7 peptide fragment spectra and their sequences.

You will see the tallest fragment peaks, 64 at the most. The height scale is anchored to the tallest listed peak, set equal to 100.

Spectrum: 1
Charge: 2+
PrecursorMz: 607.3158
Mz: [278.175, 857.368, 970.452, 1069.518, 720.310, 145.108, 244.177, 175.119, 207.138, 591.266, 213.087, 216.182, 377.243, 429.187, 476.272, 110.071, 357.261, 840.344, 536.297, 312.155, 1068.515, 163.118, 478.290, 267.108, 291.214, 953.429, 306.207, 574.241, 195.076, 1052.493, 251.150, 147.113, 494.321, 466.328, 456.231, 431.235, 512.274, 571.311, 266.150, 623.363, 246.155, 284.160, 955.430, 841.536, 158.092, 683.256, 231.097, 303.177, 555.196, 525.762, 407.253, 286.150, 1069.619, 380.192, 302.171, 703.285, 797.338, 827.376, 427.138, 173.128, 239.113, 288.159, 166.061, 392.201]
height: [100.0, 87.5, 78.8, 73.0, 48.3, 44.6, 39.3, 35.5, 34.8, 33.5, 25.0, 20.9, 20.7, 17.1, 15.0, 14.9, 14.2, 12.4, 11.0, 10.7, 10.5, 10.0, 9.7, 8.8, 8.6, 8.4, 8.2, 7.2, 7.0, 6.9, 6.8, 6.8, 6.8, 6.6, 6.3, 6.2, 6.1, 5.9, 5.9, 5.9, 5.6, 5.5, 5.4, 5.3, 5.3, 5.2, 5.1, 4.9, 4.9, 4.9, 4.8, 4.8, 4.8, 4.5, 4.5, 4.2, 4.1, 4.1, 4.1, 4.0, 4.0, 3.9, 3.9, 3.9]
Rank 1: (itraq4)-VIHEC(cam)QQR (prob. 99%)
Chemical formula: C47[13C]3H84N17[15N]O15S; Intensity explained: 55%
Peak assignments: 110.071 -> H immonium, 145.108 -> cleaved tag, 158.092 -> y1-NH3, 175.119 -> y1, 216.182 -> a1, 239.113 -> internal HE-CO, 244.177 -> b1, 251.150 -> internal IH, 267.108 -> internal HE, 286.150 -> y2-NH3, 303.177 -> y2, 357.261 -> b2, 380.192 -> internal IHE, 392.201 -> b5++, 427.138 -> internal HEC(cam), 429.187 -> y6++, 431.235 -> y3, 456.231 -> b6++, 466.328 -> a3, 494.321 -> b3, 555.196 -> internal HEC(cam)Q, 574.241 -> y4-NH3, 591.266 -> y4, 623.363 -> b4, 703.285 -> y5-NH3, 720.310 -> y5, 840.344 -> y6-NH3, 857.368 -> y6, 953.429 -> y7-NH3, 970.452 -> y7

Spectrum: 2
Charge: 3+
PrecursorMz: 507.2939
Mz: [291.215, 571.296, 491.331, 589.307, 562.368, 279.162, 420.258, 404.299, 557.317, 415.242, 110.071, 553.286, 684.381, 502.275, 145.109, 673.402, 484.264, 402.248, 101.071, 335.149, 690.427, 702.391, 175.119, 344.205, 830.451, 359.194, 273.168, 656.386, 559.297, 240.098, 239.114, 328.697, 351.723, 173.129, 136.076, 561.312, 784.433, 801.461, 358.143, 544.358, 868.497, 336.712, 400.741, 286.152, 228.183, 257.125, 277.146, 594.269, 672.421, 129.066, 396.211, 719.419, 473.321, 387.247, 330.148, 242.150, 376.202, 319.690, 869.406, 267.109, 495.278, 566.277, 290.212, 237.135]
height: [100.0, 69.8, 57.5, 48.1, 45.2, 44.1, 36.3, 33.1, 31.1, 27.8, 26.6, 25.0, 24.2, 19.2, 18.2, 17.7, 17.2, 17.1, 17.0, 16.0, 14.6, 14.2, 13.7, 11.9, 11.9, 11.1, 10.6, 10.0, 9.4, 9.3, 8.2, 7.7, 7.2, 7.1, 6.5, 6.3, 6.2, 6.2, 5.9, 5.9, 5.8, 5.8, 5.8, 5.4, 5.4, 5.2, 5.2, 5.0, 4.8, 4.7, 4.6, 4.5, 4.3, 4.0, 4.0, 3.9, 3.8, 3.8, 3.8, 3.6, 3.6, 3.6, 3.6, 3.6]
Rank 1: (itraq4)-QAASSLQQASLK(itraq4) (prob. 99%)
Chemical formula: C59[13C]6H114N18[15N]2O21; Intensity explained: 63%
Peak assignments: 101.071 -> Q immonium, 145.109 -> cleaved tag, 242.150 -> internal LQ, 257.125 -> internal QQ, 273.168 -> b1, 291.215 -> y1, 336.712 -> y5-H2O++, 344.205 -> b2, 359.194 -> internal ASSL, 387.247 -> a3, 400.741 -> y6-H2O++, 404.299 -> y2, 415.242 -> b3, 473.321 -> y3-H2O, 484.264 -> b4-H2O, 491.331 -> y3, 502.275 -> b4, 544.358 -> y4-H2O, 561.312 -> a5, 562.368 -> y4, 571.296 -> b5-H2O, 589.307 -> b5, 672.421 -> y5-H2O, 673.402 -> y5-NH3, 684.381 -> b6-H2O, 690.427 -> y5, 702.391 -> b6, 801.461 -> y6-NH3, 830.451 -> b7

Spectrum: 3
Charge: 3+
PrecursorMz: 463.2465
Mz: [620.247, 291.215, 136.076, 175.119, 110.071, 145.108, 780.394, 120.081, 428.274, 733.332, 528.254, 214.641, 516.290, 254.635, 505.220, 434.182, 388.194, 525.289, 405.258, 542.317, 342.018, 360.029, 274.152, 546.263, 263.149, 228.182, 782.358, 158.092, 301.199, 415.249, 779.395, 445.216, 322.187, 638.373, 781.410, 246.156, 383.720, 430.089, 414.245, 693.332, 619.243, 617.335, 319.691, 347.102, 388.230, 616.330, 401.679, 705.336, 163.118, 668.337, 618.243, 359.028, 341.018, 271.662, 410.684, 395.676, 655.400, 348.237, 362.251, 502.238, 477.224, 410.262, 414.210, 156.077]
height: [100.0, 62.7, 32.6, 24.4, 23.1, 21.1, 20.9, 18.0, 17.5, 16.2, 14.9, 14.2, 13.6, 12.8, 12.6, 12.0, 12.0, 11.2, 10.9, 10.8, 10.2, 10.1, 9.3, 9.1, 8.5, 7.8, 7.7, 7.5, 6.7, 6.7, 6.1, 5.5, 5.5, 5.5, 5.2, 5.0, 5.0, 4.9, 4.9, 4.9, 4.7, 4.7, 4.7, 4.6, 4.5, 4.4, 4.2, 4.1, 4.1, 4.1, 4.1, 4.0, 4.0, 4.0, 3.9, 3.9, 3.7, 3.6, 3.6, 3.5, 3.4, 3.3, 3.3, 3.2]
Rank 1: (itraq4)-EC(cam)ADILNHK(itraq4) (prob. 99%)
Chemical formula: C53[13C]6H98N16[15N]2O18S; Intensity explained: 52%
Peak assignments: 110.071 -> H immonium, 145.108 -> cleaved tag, 214.641 -> y2++, 246.156 -> a1, 263.149 -> y3-NH3++, 271.662 -> y3++, 274.152 -> b1, 291.215 -> y1, 319.691 -> y4-NH3++, 347.102 -> internal C(cam)AD, 410.262 -> y2-H2O, 428.274 -> y2, 434.182 -> b2, 477.224 -> a3, 505.220 -> b3, 525.289 -> y3-NH3, 542.317 -> y3, 620.247 -> b4, 638.373 -> y4-NH3, 655.400 -> y4, 705.336 -> a5, 733.332 -> b5

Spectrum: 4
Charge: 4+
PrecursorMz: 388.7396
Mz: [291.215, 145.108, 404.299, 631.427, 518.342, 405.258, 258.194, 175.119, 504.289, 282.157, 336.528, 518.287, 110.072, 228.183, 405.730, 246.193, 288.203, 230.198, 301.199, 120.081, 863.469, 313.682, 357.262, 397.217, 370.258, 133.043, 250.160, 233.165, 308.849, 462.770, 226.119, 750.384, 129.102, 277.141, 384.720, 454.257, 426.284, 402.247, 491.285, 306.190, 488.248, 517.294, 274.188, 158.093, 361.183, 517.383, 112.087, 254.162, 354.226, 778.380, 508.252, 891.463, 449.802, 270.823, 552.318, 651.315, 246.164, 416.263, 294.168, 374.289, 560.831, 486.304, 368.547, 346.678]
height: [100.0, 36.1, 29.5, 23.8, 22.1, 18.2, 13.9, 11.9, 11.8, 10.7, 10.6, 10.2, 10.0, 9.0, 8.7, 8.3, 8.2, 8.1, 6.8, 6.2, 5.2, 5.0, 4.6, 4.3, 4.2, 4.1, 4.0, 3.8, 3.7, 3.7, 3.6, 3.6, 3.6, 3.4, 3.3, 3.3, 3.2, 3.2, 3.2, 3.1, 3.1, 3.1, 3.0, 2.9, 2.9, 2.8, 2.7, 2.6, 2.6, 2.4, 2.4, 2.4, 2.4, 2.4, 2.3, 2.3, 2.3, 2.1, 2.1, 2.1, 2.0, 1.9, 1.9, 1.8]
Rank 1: (itraq4)-IVC(cam)HRPQILK(itraq4) (prob. 99%)
Chemical formula: C64[13C]6H122N20[15N]2O15S; Intensity explained: 52%
Peak assignments: 110.072 -> H immonium, 112.087 -> R-NH3 immonium, 133.043 -> C(cam) immonium, 145.108 -> cleaved tag, 226.119 -> internal PQ, 230.198 -> a1, 254.162 -> internal RP, 258.194 -> b1, 270.823 -> b5+++, 274.188 -> y1-NH3, 291.215 -> y1, 294.168 -> internal HR, 357.262 -> b2, 397.217 -> b5-NH3++, 404.299 -> y2, 405.730 -> b5++, 449.802 -> y6++, 454.257 -> b6++, 517.294 -> b3, 517.383 -> y3, 518.287 -> b7++

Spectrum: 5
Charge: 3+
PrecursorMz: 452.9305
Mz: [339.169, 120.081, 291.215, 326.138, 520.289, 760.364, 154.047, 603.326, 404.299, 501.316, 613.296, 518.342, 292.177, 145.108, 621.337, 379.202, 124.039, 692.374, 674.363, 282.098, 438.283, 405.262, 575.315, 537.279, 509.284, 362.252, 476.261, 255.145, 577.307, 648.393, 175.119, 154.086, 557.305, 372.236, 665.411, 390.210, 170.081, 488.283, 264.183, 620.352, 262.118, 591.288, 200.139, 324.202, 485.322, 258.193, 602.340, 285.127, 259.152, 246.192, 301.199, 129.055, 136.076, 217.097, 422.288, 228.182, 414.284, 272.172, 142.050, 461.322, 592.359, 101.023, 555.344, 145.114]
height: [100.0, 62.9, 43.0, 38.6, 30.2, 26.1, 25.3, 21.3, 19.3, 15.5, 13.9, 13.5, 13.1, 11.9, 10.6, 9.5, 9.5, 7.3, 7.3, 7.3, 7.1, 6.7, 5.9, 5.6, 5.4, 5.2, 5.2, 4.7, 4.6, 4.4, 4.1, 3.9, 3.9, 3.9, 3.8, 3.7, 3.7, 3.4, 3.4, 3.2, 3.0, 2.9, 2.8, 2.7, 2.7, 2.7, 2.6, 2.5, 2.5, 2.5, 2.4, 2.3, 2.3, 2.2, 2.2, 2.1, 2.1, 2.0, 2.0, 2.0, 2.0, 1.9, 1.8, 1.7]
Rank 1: (itraq4)-FLDTAFNLK(itraq4) (prob. 99%)
Chemical formula: C59[13C]6H101N13[15N]2O16; Intensity explained: 43%
Peak assignments: 120.081 -> F immonium, 145.108 -> cleaved tag, 262.118 -> internal FN, 264.183 -> a1, 291.215 -> y1, 292.177 -> b1, 404.299 -> y2, 405.262 -> b2, 501.316 -> y3-NH3, 518.342 -> y3, 520.289 -> b3, 603.326 -> b4-H2O, 621.337 -> b4, 665.411 -> y4, 674.363 -> b5-H2O, 692.374 -> b5

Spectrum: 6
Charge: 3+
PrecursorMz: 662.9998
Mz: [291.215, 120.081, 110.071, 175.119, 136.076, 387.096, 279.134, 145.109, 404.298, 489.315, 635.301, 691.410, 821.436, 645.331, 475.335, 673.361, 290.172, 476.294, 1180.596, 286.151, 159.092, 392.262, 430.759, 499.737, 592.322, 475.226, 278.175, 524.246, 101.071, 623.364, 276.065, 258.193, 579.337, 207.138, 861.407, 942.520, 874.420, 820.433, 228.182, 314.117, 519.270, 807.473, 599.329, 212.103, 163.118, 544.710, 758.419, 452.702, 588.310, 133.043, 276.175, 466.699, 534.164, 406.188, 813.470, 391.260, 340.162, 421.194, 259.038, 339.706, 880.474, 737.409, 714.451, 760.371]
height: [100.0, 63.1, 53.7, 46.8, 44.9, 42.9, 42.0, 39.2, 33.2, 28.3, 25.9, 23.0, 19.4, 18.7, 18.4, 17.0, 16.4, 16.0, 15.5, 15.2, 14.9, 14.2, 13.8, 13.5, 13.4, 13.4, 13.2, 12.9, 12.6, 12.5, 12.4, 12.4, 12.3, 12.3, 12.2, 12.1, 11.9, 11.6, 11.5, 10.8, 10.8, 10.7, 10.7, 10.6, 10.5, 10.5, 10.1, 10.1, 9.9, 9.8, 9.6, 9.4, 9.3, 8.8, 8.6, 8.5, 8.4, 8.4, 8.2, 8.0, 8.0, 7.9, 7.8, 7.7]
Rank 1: (itraq4)-MMLDHC(cam)LELQLFHR (prob. 90%)
Chemical formula: C84[13C]3H139N24[15N]O22S3; Intensity explained: 24%
Peak assignments: 101.071 -> Q immonium, 110.071 -> H immonium, 120.081 -> F immonium, 133.043 -> C(cam) immonium, 145.109 -> cleaved tag, 175.119 -> y1, 466.699 -> b6++, 635.301 -> b4, 813.470 -> y6, 942.520 -> y7

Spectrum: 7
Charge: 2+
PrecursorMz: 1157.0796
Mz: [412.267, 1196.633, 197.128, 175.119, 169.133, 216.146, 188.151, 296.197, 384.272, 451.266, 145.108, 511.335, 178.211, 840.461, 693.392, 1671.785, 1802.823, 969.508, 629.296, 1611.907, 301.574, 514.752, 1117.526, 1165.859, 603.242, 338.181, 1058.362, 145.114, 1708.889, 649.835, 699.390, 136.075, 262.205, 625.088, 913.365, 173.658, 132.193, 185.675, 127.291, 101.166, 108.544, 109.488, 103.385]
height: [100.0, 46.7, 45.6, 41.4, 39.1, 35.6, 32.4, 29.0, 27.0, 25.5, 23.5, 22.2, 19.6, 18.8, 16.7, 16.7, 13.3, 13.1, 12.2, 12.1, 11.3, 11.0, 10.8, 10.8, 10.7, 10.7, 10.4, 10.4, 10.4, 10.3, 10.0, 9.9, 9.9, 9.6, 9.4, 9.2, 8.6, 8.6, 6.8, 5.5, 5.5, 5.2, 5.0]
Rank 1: (itraq4)-APVVMGSSEDVQEFLEIYR (prob. 99%)
Chemical formula: C100[13C]3H161N24[15N]O33S; Intensity explained: 73%
Peak assignments: 136.075 -> Y immonium, 145.108 -> cleaved tag, 169.133 -> internal PV-CO, 175.119 -> y1, 188.151 -> a1, 197.128 -> internal PV, 216.146 -> b1, 296.197 -> internal PVV, 338.181 -> y2, 384.272 -> a3, 412.267 -> b3, 451.266 -> y3, 511.335 -> b4, 693.392 -> y5, 699.390 -> b6, 840.461 -> y6, 969.508 -> y7, 1117.526 -> b10, 1196.633 -> y9, 1671.785 -> y14, 1802.823 -> y15

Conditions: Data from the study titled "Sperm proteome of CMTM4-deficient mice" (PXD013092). The sample material stems from Mus musculus. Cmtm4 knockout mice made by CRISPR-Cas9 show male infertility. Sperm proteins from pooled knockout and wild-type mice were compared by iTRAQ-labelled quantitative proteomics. Enzyme used for proteolysis: trypsin. The instrument in this experiment was Q Exactive.